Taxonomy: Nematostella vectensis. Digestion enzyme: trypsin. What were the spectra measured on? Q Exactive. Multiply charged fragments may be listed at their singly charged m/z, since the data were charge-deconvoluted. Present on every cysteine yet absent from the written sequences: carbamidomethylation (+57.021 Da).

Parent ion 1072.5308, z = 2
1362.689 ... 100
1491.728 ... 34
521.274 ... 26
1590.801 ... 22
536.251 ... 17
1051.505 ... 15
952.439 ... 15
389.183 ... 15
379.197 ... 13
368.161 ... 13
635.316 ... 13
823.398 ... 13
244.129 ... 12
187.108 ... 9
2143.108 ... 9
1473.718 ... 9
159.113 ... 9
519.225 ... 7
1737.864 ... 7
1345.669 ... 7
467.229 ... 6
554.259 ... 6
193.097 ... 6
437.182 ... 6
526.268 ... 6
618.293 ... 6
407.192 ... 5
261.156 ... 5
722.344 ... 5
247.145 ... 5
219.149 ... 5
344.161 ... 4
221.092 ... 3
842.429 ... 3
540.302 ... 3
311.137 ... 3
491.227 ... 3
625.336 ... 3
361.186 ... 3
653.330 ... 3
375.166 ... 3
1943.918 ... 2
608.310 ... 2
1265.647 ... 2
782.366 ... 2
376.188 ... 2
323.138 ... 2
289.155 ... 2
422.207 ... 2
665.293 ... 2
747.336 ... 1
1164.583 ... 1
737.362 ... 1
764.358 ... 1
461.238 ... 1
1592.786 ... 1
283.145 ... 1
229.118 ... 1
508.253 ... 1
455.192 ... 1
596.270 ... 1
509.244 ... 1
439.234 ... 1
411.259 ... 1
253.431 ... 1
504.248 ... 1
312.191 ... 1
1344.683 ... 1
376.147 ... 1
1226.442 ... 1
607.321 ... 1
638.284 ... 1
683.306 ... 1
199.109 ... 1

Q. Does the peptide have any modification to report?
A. None to report.

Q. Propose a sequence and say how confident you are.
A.
- SVGYFVEPTIVETSNPYNK	99%

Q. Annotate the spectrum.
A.
1362.689 y12
1491.728 y13
521.274 y4
1590.801 y14
536.251 b5-H2O
1051.505 y9
952.439 y8
389.183 b4-H2O
379.197 a4
368.161 int GYF
635.316 y5
823.398 y7
244.129 b3
187.108 b2
1473.718 y13-H2O
159.113 a2
1737.864 y15
1345.669 y12-NH3
467.229 int VGYF
554.259 b5
193.097 int GY-CO
526.268 a5
618.293 y5-NH3
407.192 b4
261.156 y2
722.344 y6
247.145 int FV
219.149 int FV-CO
221.092 int GY
540.302 int PTIVE
311.137 int YF
625.336 a6
653.330 b6
375.166 int NPY
1265.647 y11
782.366 b7
376.188 int FVE
1164.583 y10
737.362 y13-H2O^2
764.358 b7-H2O
283.145 int YF-CO
229.118 int VE
411.259 int PTIV
504.248 y4-NH3
312.191 int PTI
1344.683 y12-H2O
199.109 int PT

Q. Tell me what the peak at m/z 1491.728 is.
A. Ion: y13. m/z: 1491.728. Corresponds to the last 13 residues (EPTIVETSNPYNK), charge 1+.

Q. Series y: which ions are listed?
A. y2, y4, y5, y6, y7, y8, y9, y10, y11, y12, y13, y14 and y15.

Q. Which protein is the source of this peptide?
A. Multifunctional fusion protein (NEMVEDRAFT_v1g186547, A7S7A5), residues 414 to 432.

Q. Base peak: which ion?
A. Ion y12 is the peak at m/z 1362.689: the last 12 residues (PTIVETSNPYNK), charge 1+.